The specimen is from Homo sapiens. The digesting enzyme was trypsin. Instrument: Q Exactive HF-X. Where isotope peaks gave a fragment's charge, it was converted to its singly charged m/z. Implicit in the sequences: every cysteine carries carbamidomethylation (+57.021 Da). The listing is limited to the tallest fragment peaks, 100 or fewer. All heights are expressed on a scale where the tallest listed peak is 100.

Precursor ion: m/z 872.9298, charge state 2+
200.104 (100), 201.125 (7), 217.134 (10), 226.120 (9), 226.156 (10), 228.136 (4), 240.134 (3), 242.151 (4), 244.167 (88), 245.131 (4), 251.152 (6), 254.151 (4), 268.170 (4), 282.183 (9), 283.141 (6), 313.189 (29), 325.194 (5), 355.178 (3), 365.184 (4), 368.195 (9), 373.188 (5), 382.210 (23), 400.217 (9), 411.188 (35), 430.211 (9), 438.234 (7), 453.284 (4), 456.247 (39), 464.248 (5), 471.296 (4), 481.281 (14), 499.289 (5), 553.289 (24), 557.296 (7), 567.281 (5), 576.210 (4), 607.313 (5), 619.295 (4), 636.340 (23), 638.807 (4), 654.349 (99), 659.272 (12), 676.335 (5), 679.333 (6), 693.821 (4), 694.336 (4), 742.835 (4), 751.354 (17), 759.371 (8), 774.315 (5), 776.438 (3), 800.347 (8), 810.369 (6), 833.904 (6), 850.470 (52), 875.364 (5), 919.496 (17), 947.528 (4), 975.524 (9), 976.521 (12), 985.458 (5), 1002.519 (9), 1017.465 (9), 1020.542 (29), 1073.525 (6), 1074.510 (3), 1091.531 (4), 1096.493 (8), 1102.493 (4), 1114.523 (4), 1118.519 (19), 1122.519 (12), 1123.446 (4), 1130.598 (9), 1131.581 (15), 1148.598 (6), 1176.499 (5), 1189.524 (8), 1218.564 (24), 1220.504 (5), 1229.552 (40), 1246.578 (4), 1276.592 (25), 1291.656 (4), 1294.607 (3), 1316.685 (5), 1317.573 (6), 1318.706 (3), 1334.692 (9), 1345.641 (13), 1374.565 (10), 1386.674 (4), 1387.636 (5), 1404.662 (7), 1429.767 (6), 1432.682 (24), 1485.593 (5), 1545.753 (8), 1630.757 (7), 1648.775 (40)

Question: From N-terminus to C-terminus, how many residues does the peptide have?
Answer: The peptide is 16 residues long.

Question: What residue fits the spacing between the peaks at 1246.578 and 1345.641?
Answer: The gap equals 99.063 and corresponds to valine (V), which has a residue mass of 99.068.

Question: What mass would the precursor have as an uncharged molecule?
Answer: It comes to 1743.845 Da, via (m/z − 1.00728) × 2.

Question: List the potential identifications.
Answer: AQLSVQTS(ph)PVPTPDPK
Estimated confidence: almost certain
Could also be: nothing close

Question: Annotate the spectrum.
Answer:
m/z 244.167: y2
m/z 456.247: y4
m/z 557.296: y5
m/z 654.349: y6
m/z 850.470: y8
m/z 1017.465: y9
m/z 1118.519: y10
m/z 1246.578: y11
m/z 1345.641: y12
m/z 1432.682: y13
m/z 1545.753: y14
m/z 200.104: b2
m/z 313.189: b3
m/z 400.217: b4
m/z 499.289: b5
m/z 1386.674: b13
m/z 226.156: y2-H2O
m/z 438.234: y4-H2O
m/z 636.340: y6-H2O
m/z 919.496: y9-H3PO4
m/z 1020.542: y10-H3PO4
m/z 1148.598: y11-H3PO4
m/z 1229.552: y11-NH3
m/z 1334.692: y13-H3PO4
m/z 382.210: b4-H2O
m/z 481.281: b5-H2O
m/z 471.296: a5
m/z 201.125: internal-LS
m/z 228.136: internal-VQ
m/z 242.151: internal-QL
m/z 411.188: internal-PTPD
m/z 607.313: internal-PVPTPD

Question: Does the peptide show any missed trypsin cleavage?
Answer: No missed sites.

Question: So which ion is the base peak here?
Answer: At m/z 200.104 the ion is b2, which denotes the first 2 residues (AQ), charge 1+.

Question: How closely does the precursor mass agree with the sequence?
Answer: By calculation the m/z is 872.9295, which means an error of +0.4 ppm.